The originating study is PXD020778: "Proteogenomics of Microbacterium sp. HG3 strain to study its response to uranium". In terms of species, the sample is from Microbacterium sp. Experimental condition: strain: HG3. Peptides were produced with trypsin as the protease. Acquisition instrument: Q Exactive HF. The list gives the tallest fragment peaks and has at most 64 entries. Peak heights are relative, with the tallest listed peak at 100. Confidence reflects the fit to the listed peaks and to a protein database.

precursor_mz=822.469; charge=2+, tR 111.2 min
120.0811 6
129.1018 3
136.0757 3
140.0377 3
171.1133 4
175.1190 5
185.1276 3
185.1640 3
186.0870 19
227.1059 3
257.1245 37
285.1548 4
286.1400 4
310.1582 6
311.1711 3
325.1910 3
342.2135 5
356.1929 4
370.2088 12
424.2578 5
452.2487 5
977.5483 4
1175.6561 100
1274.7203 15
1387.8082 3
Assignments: 175.1190 is y1 | 977.5483 is y8 | 1175.6561 is y10 | 1274.7203 is y11 | 1387.8082 is y12 | 186.0870 is b2 | 257.1245 is b3 | 370.2088 is b4 | 452.2487 is b5-NH3 | 342.2135 is a4 | 185.1276 is int AL | 120.0811 is F immonium
Best hit: GQALVPTWLAFSVVR
Posterior probability: 90%
Modifications: none; Formula: C78H122N20O19; Backbone bonds with an ion: 6 of 14